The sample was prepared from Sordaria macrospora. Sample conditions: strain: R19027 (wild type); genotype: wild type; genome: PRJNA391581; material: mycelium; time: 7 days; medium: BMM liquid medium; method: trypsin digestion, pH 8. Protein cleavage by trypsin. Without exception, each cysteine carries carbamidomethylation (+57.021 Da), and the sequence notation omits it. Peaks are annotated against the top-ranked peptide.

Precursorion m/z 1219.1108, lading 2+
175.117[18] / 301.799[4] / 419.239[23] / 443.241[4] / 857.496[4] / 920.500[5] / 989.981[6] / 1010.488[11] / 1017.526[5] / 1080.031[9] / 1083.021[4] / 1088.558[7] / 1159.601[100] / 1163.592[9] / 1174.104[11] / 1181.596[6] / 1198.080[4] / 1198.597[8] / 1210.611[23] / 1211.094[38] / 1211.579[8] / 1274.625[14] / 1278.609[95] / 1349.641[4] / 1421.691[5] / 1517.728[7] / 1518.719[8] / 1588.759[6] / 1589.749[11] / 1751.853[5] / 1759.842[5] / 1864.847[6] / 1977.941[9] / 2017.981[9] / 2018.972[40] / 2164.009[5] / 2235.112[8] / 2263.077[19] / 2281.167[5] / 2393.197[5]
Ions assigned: y1 +R 175.117, y7 857.496, y8 +C 1017.526, y9 +A 1088.558, y10 +A 1159.601, y11 +D 1274.625, y14 +GGE 1517.728, y15 +A 1588.759, y19 2018.972, b3 +VYR 419.239, b8 920.500, b11 +GGE 1163.592, b12 +D 1278.609, b13 +A 1349.641, b18 1864.847, b19 +L 1977.941, b20 +W 2164.009, b21 +V 2263.077, y3-17 443.241, parent-17(2+) 1210.611, y14 isotope 1518.719, y15 isotope 1589.749
Hits:
- VYRPYGLAGGEDAACGLNLWVR, very strong
Mods: only the fixed ones
Monoisotopic mass: 2436.2008 Da
Precursor mass error: +2.5 ppm
Bond coverage: 12 of 21
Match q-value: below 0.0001
Organism: Sordaria macrospora